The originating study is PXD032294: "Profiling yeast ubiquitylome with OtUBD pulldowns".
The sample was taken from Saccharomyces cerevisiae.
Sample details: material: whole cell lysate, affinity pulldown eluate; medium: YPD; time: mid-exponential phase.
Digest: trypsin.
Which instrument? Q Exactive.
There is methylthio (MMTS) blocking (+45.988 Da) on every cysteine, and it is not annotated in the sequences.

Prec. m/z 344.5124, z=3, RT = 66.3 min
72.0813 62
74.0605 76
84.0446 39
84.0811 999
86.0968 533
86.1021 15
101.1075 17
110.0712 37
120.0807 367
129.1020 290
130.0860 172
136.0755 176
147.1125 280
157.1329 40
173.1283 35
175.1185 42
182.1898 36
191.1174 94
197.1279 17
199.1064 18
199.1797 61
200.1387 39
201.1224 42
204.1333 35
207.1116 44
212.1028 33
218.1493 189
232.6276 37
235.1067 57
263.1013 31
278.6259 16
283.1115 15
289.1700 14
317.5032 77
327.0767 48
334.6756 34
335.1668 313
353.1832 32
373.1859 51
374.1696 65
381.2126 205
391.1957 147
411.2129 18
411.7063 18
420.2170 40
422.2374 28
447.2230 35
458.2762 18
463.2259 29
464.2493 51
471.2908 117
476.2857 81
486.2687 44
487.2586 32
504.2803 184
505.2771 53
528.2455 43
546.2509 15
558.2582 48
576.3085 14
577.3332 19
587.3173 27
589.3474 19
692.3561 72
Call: KFDLM(+15.99)YAK
Est. probability: 0.99
Alternatives: none
Mods: oxidation on M5
Bond coverage: 5 of 7
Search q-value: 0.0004
Stretches of unproven order: K1-D3
Peak identities:
- y1, 147.1125
- y1 2+, 74.0605
- y2, 218.1493
- y3, 381.2126
- y4, 528.2455
- b3, 391.1957
- b4, 504.2803
- y1-H2O, 129.1020
- y1-NH3, 130.0860
- y2-H2O, 200.1387
- y2-NH3, 201.1224
- y4-CH4SO, 464.2493
- y5-CH4SO, 577.3332
- y6-CH4SO, 692.3561
- b3-H2O, 373.1859
- b3-NH3, 374.1696
- b4-H2O, 486.2687
- b4-NH3, 487.2586
- b5-CH4SO, 587.3173
- a1, 101.1075
- a4, 476.2857
- int(YA-CO), 207.1116
- int(YA), 235.1067
- int(FD), 263.1013
- immonium K-NH3, 84.0811
- immonium L/I, 86.0968
- immonium F, 120.0807
- immonium Y, 136.0755